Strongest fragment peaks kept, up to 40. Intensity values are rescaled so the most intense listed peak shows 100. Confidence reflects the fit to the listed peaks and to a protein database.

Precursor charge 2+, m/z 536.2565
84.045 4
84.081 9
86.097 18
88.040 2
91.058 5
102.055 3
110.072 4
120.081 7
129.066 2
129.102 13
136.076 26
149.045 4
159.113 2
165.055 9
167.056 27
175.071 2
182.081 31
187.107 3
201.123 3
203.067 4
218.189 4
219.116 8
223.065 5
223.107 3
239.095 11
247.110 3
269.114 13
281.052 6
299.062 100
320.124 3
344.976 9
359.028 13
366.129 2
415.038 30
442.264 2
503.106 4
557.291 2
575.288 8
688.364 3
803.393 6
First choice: M(ox)VKEAIDSY
Estimated confidence: 99%
Other contenders: nothing close
Modified residues: oxidation on M1 | Elemental formula: C46H74N10O17S | Calculated mass: 1070.4954 Da | Matched intensity: 34% | Cleavages seen: 5 of 8 | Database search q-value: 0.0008 | Protein match: Clathrin heavy chain 1 (CLTC, Q00610) | Location: 1120-1128 | Precursor neutral mass: 1070.498 Da
Interpreted peaks:
  84.045 immonium E-H2O
  84.081 immonium K-NH3
  86.097 immonium L/I
  88.040 immonium D
  102.055 immonium E
  136.076 immonium Y
  182.081 y1
  219.116 a2
  247.110 b2
  269.114 y2
  366.129 y3-H2O
  442.264 internal-KEAI
  575.288 b5
  688.364 b6
  803.393 b7

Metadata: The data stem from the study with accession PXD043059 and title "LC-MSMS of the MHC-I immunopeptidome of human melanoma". Sample from Homo sapiens. Was there a digestion step? No, the peptides were measured without protease treatment. Note that the instrument was orbitrap.